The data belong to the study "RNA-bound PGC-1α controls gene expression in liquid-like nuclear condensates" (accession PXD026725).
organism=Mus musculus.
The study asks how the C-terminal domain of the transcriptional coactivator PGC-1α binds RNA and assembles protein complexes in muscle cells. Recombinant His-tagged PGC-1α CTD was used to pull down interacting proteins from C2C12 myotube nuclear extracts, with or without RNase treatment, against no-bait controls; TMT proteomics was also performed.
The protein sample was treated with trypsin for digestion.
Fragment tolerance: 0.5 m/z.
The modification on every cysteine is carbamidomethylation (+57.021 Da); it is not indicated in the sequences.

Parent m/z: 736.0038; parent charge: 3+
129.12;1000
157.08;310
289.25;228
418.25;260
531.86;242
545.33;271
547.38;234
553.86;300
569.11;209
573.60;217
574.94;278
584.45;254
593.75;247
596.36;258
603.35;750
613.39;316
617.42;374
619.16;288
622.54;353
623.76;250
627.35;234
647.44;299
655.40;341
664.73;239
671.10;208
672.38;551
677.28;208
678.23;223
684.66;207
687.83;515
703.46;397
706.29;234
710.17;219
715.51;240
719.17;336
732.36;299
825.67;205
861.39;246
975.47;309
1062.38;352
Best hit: GVSGQKDGGQTESNEEGKENR (prob. 0.99)
Share of listed intensity explained: 45%
Cleavages seen: 11 of 20
Residues whose order the peaks leave open: G1-V2, S3-K6, G8-T11, G17-K18, N20-R21
Ions assigned:
129.12;1000 a2
157.08;310 b2
289.25;228 y2
418.25;260 y3
531.86;242 y9^2
545.33;271 ?
547.38;234 ?
553.86;300 ?
569.11;209 ?
573.60;217 ?
574.94;278 ?
584.45;254 ?
593.75;247 ?
596.36;258 y10^2
603.35;750 y5
613.39;316 ?
617.42;374 ?
619.16;288 ?
622.54;353 ?
623.76;250 ?
627.35;234 ?
647.44;299 ?
655.40;341 y18^3 or b7-17
664.73;239 ?
671.10;208 ?
672.38;551 b7
677.28;208 ?
678.23;223 b20^3 or y19-18^3
684.66;207 ?
687.83;515 ?
703.46;397 ?
706.29;234 ?
710.17;219 ?
715.51;240 ?
719.17;336 ?
732.36;299 y6
825.67;205 y15^2
861.39;246 y7
975.47;309 y8
1062.38;352 y9